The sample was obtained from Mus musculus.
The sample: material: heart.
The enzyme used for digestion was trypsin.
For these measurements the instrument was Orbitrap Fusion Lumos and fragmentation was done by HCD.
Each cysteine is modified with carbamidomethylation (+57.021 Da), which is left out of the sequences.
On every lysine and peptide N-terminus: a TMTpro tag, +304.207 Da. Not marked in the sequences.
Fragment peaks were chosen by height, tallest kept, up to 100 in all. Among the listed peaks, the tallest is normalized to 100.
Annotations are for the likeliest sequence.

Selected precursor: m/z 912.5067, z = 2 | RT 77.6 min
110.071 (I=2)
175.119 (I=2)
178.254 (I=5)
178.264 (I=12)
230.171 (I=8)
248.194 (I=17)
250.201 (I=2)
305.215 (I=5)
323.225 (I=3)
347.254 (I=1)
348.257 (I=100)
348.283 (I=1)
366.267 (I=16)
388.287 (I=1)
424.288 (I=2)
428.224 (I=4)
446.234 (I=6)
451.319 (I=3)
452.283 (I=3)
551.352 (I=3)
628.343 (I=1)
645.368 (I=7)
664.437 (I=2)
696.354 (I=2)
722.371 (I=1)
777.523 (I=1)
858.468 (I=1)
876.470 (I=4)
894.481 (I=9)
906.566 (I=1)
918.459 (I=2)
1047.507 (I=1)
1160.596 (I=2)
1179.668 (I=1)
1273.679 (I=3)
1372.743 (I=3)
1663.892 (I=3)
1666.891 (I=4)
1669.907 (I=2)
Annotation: 175.119 is y_1 +R, 645.368 is y_6, 918.459 is y_9 +TGD, 1047.507 is y_10 +E, 1160.596 is y_11 +L, 1273.679 is y_12 +L, 1372.743 is y_13 +V, 452.283 is b_1 +F, 551.352 is b_2 +V, 664.437 is b_3 +L, 777.523 is b_4 +L, 906.566 is b_5 +E, 1179.668 is b_8 +TGD, 628.343 is y_6-NH3, 424.288 is a_1, 305.215 is whole tag
Peptide call: FVLLETGDQAGITR (0.90)
Calculated mass: 1823.0114 Da
Error: -6.9 ppm
Explained intensity: 16%
Organism: Mus musculus